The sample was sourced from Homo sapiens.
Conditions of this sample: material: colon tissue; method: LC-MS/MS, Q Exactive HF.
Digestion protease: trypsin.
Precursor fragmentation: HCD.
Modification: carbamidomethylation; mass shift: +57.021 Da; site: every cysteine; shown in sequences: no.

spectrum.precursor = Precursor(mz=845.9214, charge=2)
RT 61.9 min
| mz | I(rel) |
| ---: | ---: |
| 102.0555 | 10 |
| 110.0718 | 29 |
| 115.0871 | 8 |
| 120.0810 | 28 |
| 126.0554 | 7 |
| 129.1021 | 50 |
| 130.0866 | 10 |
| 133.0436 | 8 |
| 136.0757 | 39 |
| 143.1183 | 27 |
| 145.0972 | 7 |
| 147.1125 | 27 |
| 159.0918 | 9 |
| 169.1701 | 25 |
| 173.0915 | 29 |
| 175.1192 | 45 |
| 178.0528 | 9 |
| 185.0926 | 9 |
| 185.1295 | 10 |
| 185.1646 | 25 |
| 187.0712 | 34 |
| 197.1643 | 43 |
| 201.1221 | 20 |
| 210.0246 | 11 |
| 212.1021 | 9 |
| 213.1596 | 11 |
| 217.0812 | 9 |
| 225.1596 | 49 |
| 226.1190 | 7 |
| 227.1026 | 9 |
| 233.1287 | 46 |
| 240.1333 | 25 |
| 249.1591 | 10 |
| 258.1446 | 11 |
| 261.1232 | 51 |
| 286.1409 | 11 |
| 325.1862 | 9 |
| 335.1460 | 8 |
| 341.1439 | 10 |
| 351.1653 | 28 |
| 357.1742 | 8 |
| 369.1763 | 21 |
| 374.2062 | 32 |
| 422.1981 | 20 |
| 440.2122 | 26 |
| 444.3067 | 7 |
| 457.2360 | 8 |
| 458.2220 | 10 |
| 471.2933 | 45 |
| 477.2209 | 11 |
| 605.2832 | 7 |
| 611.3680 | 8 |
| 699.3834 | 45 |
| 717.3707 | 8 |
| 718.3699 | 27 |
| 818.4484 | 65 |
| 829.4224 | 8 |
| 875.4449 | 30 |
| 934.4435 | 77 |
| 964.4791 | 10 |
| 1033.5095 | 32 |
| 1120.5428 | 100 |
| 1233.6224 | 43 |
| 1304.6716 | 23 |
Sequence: EGVTALSVSELQAACR - firm
PTMs: only the fixed ones
Elemental formula: C69H119N21O26S
Calculated mass: 1689.8356 Da
Precursor error: -4.3 ppm
Bond coverage: 12 of 15
From protein: LETM1 domain-containing protein LETM2, mitochondrial (LETM2, Q2VYF4)
Protein positions: 333-348
Precursor neutral mass: 1689.828 Da
Order not shown by the fragments: E1-G2, S9-E10
Fragment assignments: a1+ = 102.0555; immonium C(cam) = 133.0436; y1+ = 175.1192; b2+ = 187.0712; a3+ = 258.1446; b3+ = 286.1409; y2+ = 335.1460; b4-H2O+ = 369.1763; b5-H2O+ = 440.2122; b5+ = 458.2220; y4+ = 477.2209; y5+ = 605.2832; y6+ = 718.3699; y8+ = 934.4435; y9+ = 1033.5095; y10+ = 1120.5428; y11+ = 1233.6224; y12+ = 1304.6716